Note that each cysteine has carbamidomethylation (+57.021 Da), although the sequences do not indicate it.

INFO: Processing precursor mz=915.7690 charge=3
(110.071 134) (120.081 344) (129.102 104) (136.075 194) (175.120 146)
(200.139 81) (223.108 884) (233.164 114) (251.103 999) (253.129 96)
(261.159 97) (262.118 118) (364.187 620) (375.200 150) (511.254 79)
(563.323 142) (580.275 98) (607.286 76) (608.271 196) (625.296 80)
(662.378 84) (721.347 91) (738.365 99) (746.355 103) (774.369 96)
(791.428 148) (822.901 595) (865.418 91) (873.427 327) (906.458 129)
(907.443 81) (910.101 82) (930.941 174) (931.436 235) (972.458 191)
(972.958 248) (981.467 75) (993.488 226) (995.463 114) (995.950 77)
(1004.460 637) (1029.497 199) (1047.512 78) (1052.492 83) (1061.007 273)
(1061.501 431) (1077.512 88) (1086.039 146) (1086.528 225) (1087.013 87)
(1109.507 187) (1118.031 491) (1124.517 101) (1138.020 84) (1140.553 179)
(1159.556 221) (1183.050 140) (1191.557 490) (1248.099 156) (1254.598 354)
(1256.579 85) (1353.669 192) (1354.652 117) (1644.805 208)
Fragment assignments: 251.103: b2, 223.108: a2, 1004.460: y18^2, 364.187: b3, 822.901: y15^2, 1118.031: y20^2, 1191.557: y21^2, 1061.501: y19^2+i, 1254.598: y11, 120.081: imm F, 873.427: y16^2, 1061.007: y19^2, 972.958: y18-CH4SO^2+i, 931.436: y17^2+i, 993.488: y9, 1159.556: y21-CH4SO^2, 1644.805: y15, 608.271: b5-NH3, 136.075: imm Y, 1353.669: y12, 972.458: y18-CH4SO^2, 1109.507: y20-NH3^2, 1140.553: y10, 930.941: y17^2, 1248.099: y22^2, 375.200: int LFN, 791.428: y7, 175.120: y1, 563.323: y5, 1183.050: y21-NH3^2, 110.071: imm H, 906.458: y8, 262.118: int FN, 233.164: int LF-CO, 995.463: y18-H2O^2, 746.355: b13^2, 261.159: int LF, 774.369: y14^2, 721.347: b6-NH3, 662.378: y6, 1052.492: y19-NH3^2, 910.101: p-NH3^3, 625.296: b5, 511.254: b4, 995.950: y18-NH3^2, 607.286: b5-H2O
Best match: SYLFNIM(+15.99)DTPGHVNFSDEVTSSIR
Certainty: 99%
Also possible: none close
Mods: oxidation on M7
Molecular formula: C120H181N31O41S
Error: +3.6 ppm
Explained intensity: 85%
Bonds covered: 18 of 23
Observed mass: 2744.285 Da

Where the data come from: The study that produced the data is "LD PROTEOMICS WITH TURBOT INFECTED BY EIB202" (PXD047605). The material is from Scophthalmus maximus. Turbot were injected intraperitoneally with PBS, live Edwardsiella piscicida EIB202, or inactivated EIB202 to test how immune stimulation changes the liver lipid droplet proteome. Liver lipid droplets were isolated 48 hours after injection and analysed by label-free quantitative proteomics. The sample: material: liver lipid droplets; time: 48 hours post-injection; treatment: PBS injection (control). Peptides were produced with trypsin as the protease. Fragmentation: HCD; instrument: Q Exactive HF.